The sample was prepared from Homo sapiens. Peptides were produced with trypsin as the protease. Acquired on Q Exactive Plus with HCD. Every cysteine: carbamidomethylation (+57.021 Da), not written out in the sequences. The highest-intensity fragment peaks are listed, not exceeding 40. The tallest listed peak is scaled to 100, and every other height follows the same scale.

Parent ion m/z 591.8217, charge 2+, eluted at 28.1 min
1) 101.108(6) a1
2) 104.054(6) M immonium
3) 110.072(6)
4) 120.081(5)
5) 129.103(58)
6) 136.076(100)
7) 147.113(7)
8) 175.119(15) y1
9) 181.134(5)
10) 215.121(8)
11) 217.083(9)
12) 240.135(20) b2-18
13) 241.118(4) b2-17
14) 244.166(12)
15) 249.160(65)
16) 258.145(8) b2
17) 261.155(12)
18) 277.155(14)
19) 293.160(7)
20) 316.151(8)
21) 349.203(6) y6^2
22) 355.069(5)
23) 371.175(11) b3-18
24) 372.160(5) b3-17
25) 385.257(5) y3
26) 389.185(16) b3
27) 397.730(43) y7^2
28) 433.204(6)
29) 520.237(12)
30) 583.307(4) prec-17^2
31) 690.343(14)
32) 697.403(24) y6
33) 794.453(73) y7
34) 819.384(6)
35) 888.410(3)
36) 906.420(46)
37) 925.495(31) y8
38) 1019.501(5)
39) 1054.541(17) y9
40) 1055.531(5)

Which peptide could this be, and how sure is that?
KEMPPTNPIR
How sure: strong, 90%
Probable second peptide in the scan: YLSEVASGDNK, charge 2, m/z 591.79; its peaks: 147.113: y1, 261.155: y2, 277.155: b2, 433.204: y4, 520.237: y5, 690.343: y7, 819.384: y8, 906.420: y9, 1019.501: y10